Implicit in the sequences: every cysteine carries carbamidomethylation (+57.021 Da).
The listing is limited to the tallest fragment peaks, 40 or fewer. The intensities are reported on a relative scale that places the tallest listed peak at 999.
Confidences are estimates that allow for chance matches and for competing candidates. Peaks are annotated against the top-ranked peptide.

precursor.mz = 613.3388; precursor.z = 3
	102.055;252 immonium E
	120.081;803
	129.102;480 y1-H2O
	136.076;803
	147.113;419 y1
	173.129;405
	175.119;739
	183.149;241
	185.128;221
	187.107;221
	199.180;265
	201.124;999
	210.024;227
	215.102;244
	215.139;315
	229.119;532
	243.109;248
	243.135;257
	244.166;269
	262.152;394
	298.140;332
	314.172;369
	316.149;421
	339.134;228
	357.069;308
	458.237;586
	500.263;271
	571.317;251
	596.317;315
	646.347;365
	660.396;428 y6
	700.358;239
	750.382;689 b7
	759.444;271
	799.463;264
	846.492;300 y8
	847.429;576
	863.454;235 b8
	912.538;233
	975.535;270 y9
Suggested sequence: HDVVLGEIESVTIDAIK
Confidence: high
Modifications: none
Molecular formula: C81H136N20O28
Calculated monoisotopic mass: 1836.9833 Da
Error: +6.1 ppm
Share of listed intensity explained: 20%
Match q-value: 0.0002
Precursor neutral mass: 1836.995 Da

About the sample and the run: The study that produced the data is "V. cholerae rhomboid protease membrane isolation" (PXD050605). Sample origin: Vibrio cholerae O1 biovar El Tor str. N16961. Sample details: strain: N16961; material: membrane fraction; fraction: gel band 10. Proteins were cut into peptides with trypsin. Spectrometer: Orbitrap Fusion Lumos.